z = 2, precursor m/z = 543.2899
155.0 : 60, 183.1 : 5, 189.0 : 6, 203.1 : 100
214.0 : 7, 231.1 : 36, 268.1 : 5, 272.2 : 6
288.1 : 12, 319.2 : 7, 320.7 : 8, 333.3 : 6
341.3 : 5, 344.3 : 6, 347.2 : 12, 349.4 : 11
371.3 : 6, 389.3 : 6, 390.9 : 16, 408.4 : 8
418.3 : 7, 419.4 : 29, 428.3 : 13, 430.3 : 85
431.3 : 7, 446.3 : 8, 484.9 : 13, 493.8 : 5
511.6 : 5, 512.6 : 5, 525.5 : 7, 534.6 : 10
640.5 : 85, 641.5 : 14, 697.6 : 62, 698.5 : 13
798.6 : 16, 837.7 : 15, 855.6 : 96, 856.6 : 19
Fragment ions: 333.3 = y3 +ASR; 430.3 = y4 +P; 272.2 = y5++ +I; 640.5 = y6 +P; 320.7 = y6++; 697.6 = y7 +G; 349.4 = y7++; 798.6 = y8 +T; 855.6 = y9 +G; 493.8 = y10++ +M; 231.1 = b2 +VM; 288.1 = b3 +G; 389.3 = b4 +T; 446.3 = b5 +G; 390.9 = y8-H2O++; 837.7 = y9-H2O; 419.4 = y9-H2O++; 484.9 = y10-H2O++; 371.3 = b4-H2O; 428.3 = b5-H2O; 203.1 = a2; 418.3 = a5; 534.6 = p-H2O++; 431.3 = y4 iso1; 641.5 = y6 iso1; 698.5 = y7 iso1; 856.6 = y9 iso1
Candidates:
* VMGTGPIPASR: secure, 99%
Error: -4.3 ppm; Share of listed intensity explained: 84%; Cleavages seen: 8 of 10; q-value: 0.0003; Neutral mass: 1084.565 Da; Stretches of unproven order: A9-R11

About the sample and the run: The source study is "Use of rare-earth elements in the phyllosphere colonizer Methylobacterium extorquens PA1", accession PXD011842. The sample originates from Methylorubrum extorquens PA1. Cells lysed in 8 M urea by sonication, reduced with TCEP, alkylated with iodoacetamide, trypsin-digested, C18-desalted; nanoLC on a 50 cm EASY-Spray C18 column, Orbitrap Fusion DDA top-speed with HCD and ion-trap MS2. The sample: strain: PA1; material: bacterial cells. The digest was prepared with trypsin. Acquisition: HCD on Orbitrap Fusion. Fragments were measured at unit resolution, so match them within 0.5 m/z.